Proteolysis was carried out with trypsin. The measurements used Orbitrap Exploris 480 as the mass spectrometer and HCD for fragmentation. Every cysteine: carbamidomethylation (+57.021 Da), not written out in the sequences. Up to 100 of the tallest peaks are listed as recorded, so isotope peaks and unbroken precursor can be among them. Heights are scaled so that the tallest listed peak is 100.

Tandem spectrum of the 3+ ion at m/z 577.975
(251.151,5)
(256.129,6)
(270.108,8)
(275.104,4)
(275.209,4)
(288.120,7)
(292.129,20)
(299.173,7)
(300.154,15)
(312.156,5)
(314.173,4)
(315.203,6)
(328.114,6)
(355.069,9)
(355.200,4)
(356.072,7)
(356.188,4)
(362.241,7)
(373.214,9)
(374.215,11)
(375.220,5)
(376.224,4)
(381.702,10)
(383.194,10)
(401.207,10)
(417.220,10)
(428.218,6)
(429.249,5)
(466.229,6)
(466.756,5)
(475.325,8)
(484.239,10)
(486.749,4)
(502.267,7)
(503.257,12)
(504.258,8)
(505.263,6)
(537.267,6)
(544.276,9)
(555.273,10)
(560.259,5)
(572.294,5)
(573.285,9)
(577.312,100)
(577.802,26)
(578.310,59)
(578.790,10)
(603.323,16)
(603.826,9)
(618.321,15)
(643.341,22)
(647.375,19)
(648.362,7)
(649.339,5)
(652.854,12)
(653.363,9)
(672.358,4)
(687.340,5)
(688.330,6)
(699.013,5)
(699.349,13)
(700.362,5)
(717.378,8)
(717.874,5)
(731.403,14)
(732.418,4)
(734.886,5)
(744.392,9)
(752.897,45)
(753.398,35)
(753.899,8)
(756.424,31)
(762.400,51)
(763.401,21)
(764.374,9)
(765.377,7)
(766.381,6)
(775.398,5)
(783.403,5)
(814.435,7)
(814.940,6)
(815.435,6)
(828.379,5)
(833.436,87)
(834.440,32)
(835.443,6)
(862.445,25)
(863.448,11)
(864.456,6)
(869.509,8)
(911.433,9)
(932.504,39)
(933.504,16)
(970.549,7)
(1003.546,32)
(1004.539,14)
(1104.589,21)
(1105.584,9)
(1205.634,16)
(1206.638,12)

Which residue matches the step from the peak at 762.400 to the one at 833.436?
A gap of 71.036 fits alanine (A), residue mass 71.037.

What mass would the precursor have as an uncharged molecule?
It is 1730.903 Da, since (m/z − 1.00728) × 3 gives that value.

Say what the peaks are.
y8 (833.44) | y7 (762.40) | y15(2+) (752.90) | y9 (932.50) | y15(2+) iso1 (753.40) | y8 iso1 (834.44) | y10 (1003.55) | y7 iso1 (763.40) | y11 (1104.59) | y6 (647.38) | y9 iso1 (933.50) | y12(2+) (603.32) | y12 (1205.63) | int. AEV (300.15) | y13(2+) (652.85) | y12 iso1 (1206.64) | y8(2+) (417.22) | y7(2+) (381.70) | int. AEVT (401.21) | y11-NH3(2+) (544.28) | y11 iso1 (1105.58) | y12(2+) iso1 (603.83) | y7-H2O (744.39) | y14(2+) (717.38) | y4 (475.33) | y15(2+) iso2 (753.90) | b3 (299.17) | y10(2+) (502.27) | y3 (362.24) | y8 iso2 (835.44) | b4 (428.22) | y14(2+) iso1 (717.87) | b8-NH3 (783.40) | precursor-NH3(3+) (572.29) | y9(2+) (466.76) | y2 (275.21) | int. IAE (314.17)

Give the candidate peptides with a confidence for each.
{"NIAEVTTAVAN(+0.98)GDLSKK": "high"}

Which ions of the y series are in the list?
y2, y3, y4, y6, y7, y8, y9, y10, y11, y12, y13, y14 and y15.

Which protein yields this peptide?
histidine kinase (MXAN_6735, Q1CXM1), residues 931 to 947 (other genes whose proteins hold it: 1).

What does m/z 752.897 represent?
The identity of the m/z 752.897 peak is y15(2+): the last 15 residues (AEVTTAVANGDLSKK), charge 2+.

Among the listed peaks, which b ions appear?
b3 and b4.